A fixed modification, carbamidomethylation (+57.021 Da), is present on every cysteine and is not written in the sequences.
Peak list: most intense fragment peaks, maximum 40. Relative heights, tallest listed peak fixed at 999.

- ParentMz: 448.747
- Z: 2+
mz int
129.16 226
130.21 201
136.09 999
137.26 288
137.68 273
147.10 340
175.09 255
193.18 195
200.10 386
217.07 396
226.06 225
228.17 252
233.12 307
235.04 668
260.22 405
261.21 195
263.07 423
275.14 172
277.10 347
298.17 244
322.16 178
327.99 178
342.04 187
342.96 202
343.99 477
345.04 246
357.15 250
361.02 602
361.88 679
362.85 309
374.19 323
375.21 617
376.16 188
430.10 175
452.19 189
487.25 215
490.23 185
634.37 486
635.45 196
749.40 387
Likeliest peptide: FDFLNIK
Probability correct: 99%
Also possible: -
Modifications: none
Elemental formula: C44H65N9O11
Share of listed intensity explained: 35%
Bonds covered: 6 of 6
Species: Trichodesmium erythraeum
Observed mass: 895.479 Da
Order taken from the database: none
Fragment matches:
ion	m/z
y1-H2O+	129.16
y1+	147.10
a2+	235.04
y2+	260.22
b2+	263.07
y3-NH3+	357.15
y3+	374.19
y6++	375.21
y4+	487.25
y5+	634.37
y5+ isotope	635.45
y6+	749.40

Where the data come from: organism=Trichodesmium erythraeum IMS101. Sample details: strain: IMS101. Protease for the digest: trypsin. MS/MS acquired on Orbitrap Fusion. Fragment masses are of low resolution, good to about 0.5 m/z.